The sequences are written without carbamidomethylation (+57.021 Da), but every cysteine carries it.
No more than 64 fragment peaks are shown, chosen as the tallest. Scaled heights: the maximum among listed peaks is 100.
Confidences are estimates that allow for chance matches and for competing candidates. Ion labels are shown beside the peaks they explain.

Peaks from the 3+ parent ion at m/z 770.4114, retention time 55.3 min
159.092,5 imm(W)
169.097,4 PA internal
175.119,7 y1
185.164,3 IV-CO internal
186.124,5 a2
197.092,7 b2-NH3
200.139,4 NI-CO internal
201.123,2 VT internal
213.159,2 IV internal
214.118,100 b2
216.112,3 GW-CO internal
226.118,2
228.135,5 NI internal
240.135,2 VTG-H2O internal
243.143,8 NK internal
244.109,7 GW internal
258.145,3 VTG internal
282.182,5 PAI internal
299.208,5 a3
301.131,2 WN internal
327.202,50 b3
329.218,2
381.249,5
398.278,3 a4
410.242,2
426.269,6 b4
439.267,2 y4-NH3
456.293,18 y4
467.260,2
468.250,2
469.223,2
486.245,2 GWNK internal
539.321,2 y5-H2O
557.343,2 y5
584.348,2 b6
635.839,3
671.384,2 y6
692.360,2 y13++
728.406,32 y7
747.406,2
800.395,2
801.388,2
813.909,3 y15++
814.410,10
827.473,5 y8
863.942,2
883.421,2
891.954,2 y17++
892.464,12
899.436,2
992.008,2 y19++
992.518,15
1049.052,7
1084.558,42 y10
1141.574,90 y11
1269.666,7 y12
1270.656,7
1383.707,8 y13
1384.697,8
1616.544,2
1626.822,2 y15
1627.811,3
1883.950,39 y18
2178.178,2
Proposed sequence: VNIVTGVGWNKGPCVGNTPAIR, very strong
Modifications: only the fixed ones
Molecular formula: C101H165N31O29S
Error: +0.6 ppm
Explained intensity: 84%
Backbone bonds with an ion: 16 of 21
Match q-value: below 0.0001
From protein: Beta-glucosidase cel3A (SMACR_05638, A0A8S8ZIP8)
Order not shown by the fragments: V1-N2, G8-W9, P13-C14, P19-I21

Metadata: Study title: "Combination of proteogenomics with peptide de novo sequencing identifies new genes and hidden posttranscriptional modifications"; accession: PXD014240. The origin of the sample is Sordaria macrospora. Sample conditions: strain: R19027 (wild type); genotype: wild type; genome: PRJNA391581; material: mycelium; time: 7 days; medium: BMM liquid medium; method: trypsin digestion, pH 8. Protein digestion was performed with trypsin.